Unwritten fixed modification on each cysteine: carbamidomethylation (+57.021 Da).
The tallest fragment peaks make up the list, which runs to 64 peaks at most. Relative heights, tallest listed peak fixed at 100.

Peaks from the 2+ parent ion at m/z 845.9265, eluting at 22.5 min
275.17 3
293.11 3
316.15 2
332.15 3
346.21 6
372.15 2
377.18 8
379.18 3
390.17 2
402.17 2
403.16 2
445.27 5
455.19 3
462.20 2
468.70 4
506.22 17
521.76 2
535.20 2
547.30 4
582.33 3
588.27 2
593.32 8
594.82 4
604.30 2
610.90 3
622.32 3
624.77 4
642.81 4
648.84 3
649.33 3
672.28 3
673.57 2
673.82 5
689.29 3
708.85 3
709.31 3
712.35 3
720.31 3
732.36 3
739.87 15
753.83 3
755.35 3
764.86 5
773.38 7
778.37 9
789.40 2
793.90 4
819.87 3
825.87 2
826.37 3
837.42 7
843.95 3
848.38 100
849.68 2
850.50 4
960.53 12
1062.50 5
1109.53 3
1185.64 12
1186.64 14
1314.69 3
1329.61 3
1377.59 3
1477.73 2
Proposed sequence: NVYEPQLQHHVAQK
Match probability: 0.99
Chemical formula: C75H115N23O22
Precursor error: -12.0 ppm
Intensity explained: 30%
Bond coverage: 8 of 13
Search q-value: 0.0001
Order taken from the database: N1-V2, P5-Q6, L7-H9, Q13-K14
Labelled peaks: 506.22 -> b4+ | 1186.64 -> y10+ 13C | 1185.64 -> y10+ | 960.53 -> y8+ | 593.32 -> y10++ | 377.18 -> b3+ | 837.42 -> p-NH3++ | 346.21 -> y3+ | 445.27 -> y4+ | 582.33 -> y5+ | 1314.69 -> y11+ | 649.33 -> y11-NH3++ | 275.17 -> y2+ | 708.85 -> b12++ | 648.84 -> y11-H2O++ | 1109.53 -> b9+ | 1477.73 -> y12+

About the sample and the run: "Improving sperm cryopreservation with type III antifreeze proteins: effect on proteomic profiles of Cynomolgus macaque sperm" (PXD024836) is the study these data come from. The sample: organism: Macaca fascicularis; material: sperm. The peptides result from digestion with trypsin. Mass spectrometer used: timsTOF Pro.